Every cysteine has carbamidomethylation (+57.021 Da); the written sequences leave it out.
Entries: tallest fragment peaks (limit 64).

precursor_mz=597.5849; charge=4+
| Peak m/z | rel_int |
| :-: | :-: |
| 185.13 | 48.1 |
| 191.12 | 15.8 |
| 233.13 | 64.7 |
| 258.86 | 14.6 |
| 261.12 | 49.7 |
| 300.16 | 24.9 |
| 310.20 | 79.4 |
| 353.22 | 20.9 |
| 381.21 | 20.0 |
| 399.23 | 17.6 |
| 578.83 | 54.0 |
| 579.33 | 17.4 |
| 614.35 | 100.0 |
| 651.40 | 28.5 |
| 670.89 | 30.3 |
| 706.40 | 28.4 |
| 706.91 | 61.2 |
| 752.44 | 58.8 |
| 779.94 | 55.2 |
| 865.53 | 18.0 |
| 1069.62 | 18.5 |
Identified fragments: 651.40 [y5]; 752.44 [y6]; 865.53 [y7]; 1069.62 [y9]; 578.83 [y10++]; 614.35 [y11++]; 670.89 [y12++]; 706.40 [y13++]; 779.94 [y14++]; 300.16 [b3]; 399.23 [b4]; 381.21 [b4-H2O]; 185.13 [int. AL]; 233.13 [int. PY-CO]; 261.12 [int. PY]
Best hit: EGLVVAPYFALASGFLTGKYRK (99%)
Elemental formula: C114H175N27O29; Monoisotopic mass: 2386.3049 Da; Share of listed intensity explained: 75%; Backbone bonds with an ion: 11 of 21; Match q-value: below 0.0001; From protein: Oxidoreductase, aldo/keto reductase family (MXAN_0391, Q1DFB1); Location: 209-230; Order not fixed by the main ion series: E1-L3, V5-Y8, G14-F15, G18-K22

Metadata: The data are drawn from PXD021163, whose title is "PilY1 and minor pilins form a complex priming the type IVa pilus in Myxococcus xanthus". Origin (species): Myxococcus xanthus DK 1622. Sample details: strain: DK1622 derivative. Protein digestion was performed with trypsin. Data were collected on Q Exactive.